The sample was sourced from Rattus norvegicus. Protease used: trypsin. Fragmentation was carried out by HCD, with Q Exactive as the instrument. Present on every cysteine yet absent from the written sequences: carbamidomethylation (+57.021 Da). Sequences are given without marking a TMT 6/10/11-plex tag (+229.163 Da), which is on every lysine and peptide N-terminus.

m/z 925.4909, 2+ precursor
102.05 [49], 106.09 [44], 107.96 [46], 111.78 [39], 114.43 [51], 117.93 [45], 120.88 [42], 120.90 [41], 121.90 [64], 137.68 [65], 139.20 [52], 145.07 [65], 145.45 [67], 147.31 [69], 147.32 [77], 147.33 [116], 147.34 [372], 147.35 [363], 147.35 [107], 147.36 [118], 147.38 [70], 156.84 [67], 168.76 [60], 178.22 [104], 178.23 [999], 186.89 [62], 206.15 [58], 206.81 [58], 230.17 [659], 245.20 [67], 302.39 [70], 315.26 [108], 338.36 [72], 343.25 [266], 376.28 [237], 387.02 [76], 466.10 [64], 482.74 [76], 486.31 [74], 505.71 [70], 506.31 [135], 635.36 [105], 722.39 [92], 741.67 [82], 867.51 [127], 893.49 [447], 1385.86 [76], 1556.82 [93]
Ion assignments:
376.28,y1 +K
867.51,y5
343.25,b1 +L
506.31,b2 +Y
635.36,b3 +E
722.39,b4 +S
315.26,a1
893.49,precursor-CH4SO 2+
230.17,cleaved tag
ID: LYESM[Oxidation]NSQYLK [99%]
Modified residues: oxidation on M5
Monoisotopic mass: 1848.9697 Da
Precursor error: -1.3 ppm
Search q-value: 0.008
Measured neutral mass: 1848.967 Da
Order not shown by the fragments: M5-N6, S7-L10